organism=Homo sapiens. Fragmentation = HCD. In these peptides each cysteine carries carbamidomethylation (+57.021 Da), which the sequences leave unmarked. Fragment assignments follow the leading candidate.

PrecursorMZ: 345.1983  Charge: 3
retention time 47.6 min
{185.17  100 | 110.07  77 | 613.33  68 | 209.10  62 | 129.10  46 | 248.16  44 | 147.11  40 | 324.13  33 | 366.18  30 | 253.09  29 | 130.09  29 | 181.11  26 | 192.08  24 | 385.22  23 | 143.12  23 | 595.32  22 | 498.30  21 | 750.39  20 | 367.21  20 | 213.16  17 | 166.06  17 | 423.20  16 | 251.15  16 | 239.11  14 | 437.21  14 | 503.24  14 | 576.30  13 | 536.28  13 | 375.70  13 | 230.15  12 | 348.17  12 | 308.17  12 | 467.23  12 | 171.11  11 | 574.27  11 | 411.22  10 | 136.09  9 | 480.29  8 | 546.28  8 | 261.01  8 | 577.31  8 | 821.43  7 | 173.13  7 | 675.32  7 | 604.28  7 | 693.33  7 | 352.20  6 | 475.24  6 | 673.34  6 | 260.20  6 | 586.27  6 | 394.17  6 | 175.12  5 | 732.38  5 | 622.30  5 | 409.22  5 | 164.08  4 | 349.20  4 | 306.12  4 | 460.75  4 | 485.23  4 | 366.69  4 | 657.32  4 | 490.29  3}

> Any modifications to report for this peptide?
No, none.

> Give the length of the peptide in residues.
Peptide length = 9 residues.

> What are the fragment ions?
147.11 [y(1)], 248.16 [y(2)], 385.22 [y(3)], 498.30 [y(4)], 613.33 [y(5)], 750.39 [y(6)], 375.70 [y(6)^2], 821.43 [y(7)], 411.22 [y(7)^2], 460.75 [y(8)^2], 213.16 [b(2)], 536.28 [b(5)], 129.10 [y(1)-H2O], 130.09 [y(1)-NH3], 230.15 [y(2)-H2O], 367.21 [y(3)-H2O], 480.29 [y(4)-H2O], 595.32 [y(5)-H2O], 732.38 [y(6)-H2O], 366.69 [y(6)-H2O^2], 185.17 [a(2)], 143.12 [internal-VA-CO], 171.11 [internal-VA], 181.11 [internal-AH-CO], 209.10 [internal-AH], 239.11 [internal-HT], 251.15 [internal-IH], 253.09 [internal-HD], 308.17 [internal-VAH], 324.13 [internal-AHD], 352.20 [internal-IHT], 366.18 [internal-HDI], 423.20 [internal-VAHD], 437.21 [internal-AHDI], 467.23 [internal-DIHT], 503.24 [internal-HDIH], 110.07 [immonium H]

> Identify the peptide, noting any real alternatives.
LVAHDIHTK
Estimated probability: 99%